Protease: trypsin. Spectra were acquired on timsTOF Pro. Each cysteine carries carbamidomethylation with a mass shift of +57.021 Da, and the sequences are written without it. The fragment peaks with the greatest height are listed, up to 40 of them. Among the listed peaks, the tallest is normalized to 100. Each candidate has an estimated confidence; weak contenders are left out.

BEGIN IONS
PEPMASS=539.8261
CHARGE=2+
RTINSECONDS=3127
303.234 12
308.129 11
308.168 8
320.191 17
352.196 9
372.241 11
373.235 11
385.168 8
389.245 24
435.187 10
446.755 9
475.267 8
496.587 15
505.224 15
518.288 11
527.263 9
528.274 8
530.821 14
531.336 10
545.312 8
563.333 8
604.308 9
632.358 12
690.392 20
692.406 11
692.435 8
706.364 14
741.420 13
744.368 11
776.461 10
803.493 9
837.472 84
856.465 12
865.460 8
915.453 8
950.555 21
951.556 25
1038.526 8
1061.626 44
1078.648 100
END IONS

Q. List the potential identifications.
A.
#1 KLFSTLLEK (confidence 99%)

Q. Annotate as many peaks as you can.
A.
y3: 389.245
y6: 690.392
y7: 837.472
y8: 950.555
b7: 803.493
p-H2O(2+): 530.821
p: 1078.648
y8 13C: 951.556

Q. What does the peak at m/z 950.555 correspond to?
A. m/z 950.555 is y8: the last 8 residues (LFSTLLEK), charge 1+.

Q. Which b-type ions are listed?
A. b7.

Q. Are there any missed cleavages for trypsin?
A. Cleavage was missed after K1, for a total of 1.

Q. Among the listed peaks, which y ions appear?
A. y3, y6, y7 and y8.